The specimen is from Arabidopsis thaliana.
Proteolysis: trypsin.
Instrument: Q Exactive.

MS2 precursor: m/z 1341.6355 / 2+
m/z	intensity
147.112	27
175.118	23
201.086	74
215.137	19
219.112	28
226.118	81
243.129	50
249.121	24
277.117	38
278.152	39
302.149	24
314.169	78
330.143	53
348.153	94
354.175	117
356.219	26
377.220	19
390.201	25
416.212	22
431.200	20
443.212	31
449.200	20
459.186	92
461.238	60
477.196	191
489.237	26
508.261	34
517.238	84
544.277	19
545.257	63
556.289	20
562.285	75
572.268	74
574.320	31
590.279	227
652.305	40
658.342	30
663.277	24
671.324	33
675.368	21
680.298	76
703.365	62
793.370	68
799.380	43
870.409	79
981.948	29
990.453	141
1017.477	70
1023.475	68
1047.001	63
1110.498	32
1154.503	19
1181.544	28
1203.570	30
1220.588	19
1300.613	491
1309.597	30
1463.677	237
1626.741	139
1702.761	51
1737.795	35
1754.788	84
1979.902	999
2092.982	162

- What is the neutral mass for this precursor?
  It is 2681.256 Da, since (m/z − 1.00728) × 2 gives that value.

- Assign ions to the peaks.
  147.112 is y1; 201.086 is int(AE); 219.112 is int(FA); 226.118 is int(PQ); 249.121 is a2; 277.117 is b2; 278.152 is y2; 314.169 is int(AEI); 330.143 is b3-H2O; 348.153 is b3; 354.175 is int(PQQ); 356.219 is int(EIL); 377.220 is y3; 449.200 is a4; 459.186 is b4-H2O; 461.238 is int(FAEI); 477.196 is b4; 508.261 is y4; 517.238 is int(PQQY); 562.285 is a5; 572.268 is b5-H2O; 590.279 is b5; 671.324 is y5; 675.368 is a6; 680.298 is int(PQQYY); 703.365 is b6; 799.380 is y6; 870.409 is y7; 981.948 is y15-NH3(2+); 990.453 is y15(2+); 1017.477 is y8; 1047.001 is y16(2+); 1203.570 is y9; 1300.613 is y10; 1463.677 is y11; 1626.741 is y12; 1754.788 is y13; 1979.902 is y15; 2092.982 is y16

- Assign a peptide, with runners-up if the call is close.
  {"EFAEILPQQYYPWFAQYMVMK": 0.99}

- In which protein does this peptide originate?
  Transcription regulator (NOT1, F4HVV6), residues 1024 to 1044 (shared; other genes: 4).

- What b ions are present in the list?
  b2, b3, b4, b5 and b6.

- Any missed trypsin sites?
  Zero missed sites.

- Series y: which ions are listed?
  y1, y2, y3, y4, y5, y6, y7, y8, y9, y10, y11, y12, y13, y15 and y16.